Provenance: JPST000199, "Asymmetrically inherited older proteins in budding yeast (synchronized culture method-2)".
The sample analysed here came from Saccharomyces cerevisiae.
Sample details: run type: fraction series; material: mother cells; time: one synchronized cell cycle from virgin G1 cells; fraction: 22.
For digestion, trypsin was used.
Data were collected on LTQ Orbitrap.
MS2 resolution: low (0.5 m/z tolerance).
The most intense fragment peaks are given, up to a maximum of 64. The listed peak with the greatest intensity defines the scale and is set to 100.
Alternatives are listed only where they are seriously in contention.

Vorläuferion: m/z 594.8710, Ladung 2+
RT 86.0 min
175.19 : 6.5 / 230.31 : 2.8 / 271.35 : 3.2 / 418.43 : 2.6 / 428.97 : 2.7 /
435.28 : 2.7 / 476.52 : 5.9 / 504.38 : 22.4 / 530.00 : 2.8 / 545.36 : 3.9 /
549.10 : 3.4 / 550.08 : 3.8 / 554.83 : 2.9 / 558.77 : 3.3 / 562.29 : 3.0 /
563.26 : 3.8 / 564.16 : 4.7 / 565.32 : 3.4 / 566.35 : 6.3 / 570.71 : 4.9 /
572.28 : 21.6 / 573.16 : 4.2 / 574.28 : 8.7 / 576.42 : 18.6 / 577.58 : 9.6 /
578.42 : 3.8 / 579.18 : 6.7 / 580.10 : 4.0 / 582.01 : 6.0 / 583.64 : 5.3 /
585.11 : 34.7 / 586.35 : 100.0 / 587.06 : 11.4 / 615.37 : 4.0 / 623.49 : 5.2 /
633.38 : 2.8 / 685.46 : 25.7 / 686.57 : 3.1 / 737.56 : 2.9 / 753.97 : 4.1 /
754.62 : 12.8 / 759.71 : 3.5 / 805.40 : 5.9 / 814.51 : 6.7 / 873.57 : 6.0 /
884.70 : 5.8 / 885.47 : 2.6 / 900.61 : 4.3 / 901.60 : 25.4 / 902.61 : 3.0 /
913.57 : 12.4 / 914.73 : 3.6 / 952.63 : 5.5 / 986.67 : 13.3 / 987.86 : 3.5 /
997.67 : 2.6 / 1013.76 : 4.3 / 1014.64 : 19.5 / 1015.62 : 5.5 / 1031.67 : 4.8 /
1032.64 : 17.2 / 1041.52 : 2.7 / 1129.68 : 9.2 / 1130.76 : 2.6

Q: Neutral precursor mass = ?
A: That works out to 1187.727 Da: (m/z − 1.00728) × 2.

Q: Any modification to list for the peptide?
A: Yes: a heavy SILAC label on R1 and a heavy SILAC label on R9.

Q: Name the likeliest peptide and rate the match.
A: R(+6)LVELMFIR(+6) - high, 95%

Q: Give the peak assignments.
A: 504.38 b4, 572.28 y4, 573.16 y4 M+1, 685.46 y5, 686.57 y5 M+1, 814.51 y6, 913.57 y7, 914.73 y7 M+1

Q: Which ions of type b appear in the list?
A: b4.

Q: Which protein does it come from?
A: Fatty acid synthase subunit beta (FAS1, P07149), residues 925 to 933.